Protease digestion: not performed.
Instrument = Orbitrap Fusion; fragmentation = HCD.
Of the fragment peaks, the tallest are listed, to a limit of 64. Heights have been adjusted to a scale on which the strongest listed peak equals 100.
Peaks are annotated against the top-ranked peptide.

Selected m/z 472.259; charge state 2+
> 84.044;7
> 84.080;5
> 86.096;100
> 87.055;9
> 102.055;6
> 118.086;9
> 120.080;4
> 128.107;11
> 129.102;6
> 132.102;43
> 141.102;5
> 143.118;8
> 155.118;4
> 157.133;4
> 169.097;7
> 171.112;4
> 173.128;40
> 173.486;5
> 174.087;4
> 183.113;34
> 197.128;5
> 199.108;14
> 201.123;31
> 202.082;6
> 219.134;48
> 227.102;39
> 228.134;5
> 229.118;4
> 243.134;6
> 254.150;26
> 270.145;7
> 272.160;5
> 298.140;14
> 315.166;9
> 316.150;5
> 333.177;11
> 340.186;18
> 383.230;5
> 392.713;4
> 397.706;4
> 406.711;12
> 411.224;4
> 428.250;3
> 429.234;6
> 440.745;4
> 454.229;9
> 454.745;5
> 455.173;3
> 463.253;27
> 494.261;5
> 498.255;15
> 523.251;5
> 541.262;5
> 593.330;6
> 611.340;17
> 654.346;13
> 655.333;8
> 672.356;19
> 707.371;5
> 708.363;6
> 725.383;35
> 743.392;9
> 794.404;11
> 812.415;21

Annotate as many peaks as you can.
84.044 -> imm E-H2O; 86.096 -> imm L/I; 87.055 -> imm N; 102.055 -> imm E; 132.102 -> y1; 141.102 -> AP-CO internal; 169.097 -> AP internal; 173.128 -> a2; 174.087 -> NS-CO internal; 183.113 -> b2-H2O; 199.108 -> PE-CO internal; 201.123 -> b2; 202.082 -> NS internal; 219.134 -> y2; 227.102 -> PE internal; 228.134 -> LN internal; 243.134 -> EL internal; 254.150 -> b3-H2O; 270.145 -> TAP internal; 272.160 -> b3; 298.140 -> APE internal; 315.166 -> y3-H2O; 316.150 -> y3-NH3; 333.177 -> y3; 340.186 -> PEL internal; 411.224 -> APEL internal; 428.250 -> y4-H2O; 429.234 -> y4-NH3; 454.229 -> PELN internal; 463.253 -> prec-H2O^2; 498.255 -> b5; 541.262 -> PELNS internal; 593.330 -> b6-H2O; 611.340 -> b6; 654.346 -> y6-H2O; 655.333 -> y6-NH3; 672.356 -> y6; 707.371 -> b7-H2O; 708.363 -> b7-NH3; 725.383 -> b7; 743.392 -> y7; 794.404 -> b8-H2O; 812.415 -> b8

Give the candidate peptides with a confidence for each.
VTAPELNSI
Reliability: 0.99
Runners-up: n/a

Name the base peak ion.
The ion imm L/I gives the peak at m/z 86.096; it corresponds to the immonium ion of leucine or isoleucine.

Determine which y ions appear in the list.
y1, y2, y3, y6 and y7.